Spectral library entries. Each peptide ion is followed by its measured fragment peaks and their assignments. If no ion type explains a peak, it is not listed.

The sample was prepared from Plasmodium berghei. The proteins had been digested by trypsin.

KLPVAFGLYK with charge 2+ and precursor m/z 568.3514
472.258=24 = internal PVAFG; 480.284=20 = y4; 509.344=3 = b5; 585.341=40 = internal PVAFGL; 627.349=18 = y5; 698.391=90 = y6;
797.457=38 = y7; 826.526=8 = b8; 877.495=3 = y8-NH3; 894.506=100 = y8; 1007.595=18 = y9
How sure: 99%

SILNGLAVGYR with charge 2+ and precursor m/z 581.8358
477.248=5 = y4-NH3; 494.273=18 = y4; 548.286=5 = y5-NH3; 565.317=34 = y5; 598.353=3 = b6; 678.390=12 = y6;
735.412=39 = y7; 832.426=7 = y8-NH3; 849.458=100 = y8; 945.518=22 = y9-NH3; 962.542=64 = y9
How sure: 99%